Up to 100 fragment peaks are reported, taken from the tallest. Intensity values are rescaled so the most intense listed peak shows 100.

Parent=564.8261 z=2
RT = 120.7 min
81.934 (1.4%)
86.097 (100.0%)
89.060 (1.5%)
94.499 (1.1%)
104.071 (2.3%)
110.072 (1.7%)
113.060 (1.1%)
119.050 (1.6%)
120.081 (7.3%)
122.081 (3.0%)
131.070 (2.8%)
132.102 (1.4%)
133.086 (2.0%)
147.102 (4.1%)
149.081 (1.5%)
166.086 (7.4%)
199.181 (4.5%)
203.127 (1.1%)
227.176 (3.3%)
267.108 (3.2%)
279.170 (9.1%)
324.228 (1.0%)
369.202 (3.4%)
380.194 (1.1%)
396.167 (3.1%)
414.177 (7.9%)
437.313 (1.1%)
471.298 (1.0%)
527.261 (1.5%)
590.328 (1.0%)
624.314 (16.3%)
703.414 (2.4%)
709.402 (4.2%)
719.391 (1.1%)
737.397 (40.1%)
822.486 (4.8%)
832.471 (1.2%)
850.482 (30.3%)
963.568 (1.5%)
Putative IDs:
1) HEFPLILIF | 0.99
Formula: C58H85N11O12
Explained intensity: 89%
Bonds covered: 6 of 8
Observed mass: 1127.638 Da
Fragment ions: {"86.097": "L/I immonium", "737.397": "b6", "850.482": "b7", "624.314": "b5", "279.170": "y2", "414.177": "b3", "166.086": "y1", "120.081": "F immonium", "822.486": "a7", "199.181": "int(LI-CO)", "709.402": "a6", "369.202": "b6++", "227.176": "int(LI)", "267.108": "b2", "396.167": "b3-H2O", "110.072": "H immonium", "963.568": "b8", "832.471": "b7-H2O", "437.313": "int(PLIL)", "719.391": "b6-H2O", "471.298": "int(FPLI)", "324.228": "int(PLI)"}

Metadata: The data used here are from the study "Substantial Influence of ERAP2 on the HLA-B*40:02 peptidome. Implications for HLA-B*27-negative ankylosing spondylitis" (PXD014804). Species sampled: Homo sapiens. Experimental condition: strain: HMy2.C1R transfected with HLA-B*40:02; material: B lymphoblastoid cells; extract: HLA class I-bound peptides (W6/32 immunoaffinity, acid elution). Was there a digestion step? No, the peptides were measured without protease treatment. Acquired on Q Exactive with HCD.